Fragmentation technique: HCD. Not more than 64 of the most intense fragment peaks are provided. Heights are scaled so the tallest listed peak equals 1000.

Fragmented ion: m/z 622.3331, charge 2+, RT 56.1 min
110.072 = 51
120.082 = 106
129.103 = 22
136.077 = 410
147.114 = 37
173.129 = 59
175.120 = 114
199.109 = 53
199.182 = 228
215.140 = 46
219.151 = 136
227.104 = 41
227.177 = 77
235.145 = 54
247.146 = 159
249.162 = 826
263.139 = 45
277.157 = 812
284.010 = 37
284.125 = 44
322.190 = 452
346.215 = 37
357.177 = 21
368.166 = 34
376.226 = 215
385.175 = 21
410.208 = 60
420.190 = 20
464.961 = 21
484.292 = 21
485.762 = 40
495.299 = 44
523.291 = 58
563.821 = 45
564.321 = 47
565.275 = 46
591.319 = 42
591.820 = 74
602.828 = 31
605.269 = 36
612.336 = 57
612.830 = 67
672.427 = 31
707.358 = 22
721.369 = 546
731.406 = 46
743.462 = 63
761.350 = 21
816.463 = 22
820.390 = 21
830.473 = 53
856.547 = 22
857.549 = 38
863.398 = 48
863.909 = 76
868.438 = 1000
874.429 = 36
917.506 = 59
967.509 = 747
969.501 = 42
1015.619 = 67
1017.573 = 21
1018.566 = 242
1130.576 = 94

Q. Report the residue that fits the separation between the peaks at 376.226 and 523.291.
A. The observed gap, 147.065, agrees with the residue mass of phenylalanine (F), 147.068.

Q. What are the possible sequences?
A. LYVFVGQDFR
How sure: high

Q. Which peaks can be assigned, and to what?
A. 120.08 F immonium | 136.08 Y immonium | 175.12 y1 | 219.15 int VF-CO | 235.15 int YV-CO | 247.15 int VF | 249.16 a2 | 263.14 int YV | 277.16 b2 | 322.19 y2 | 346.22 int VFV | 376.23 b3 | 410.21 int YVF | 420.19 y3-NH3 | 495.30 a4 | 523.29 b4 | 565.28 y4 | 605.27 y5-NH3 | 721.37 y6 | 868.44 y7 | 967.51 y8 | 1130.58 y9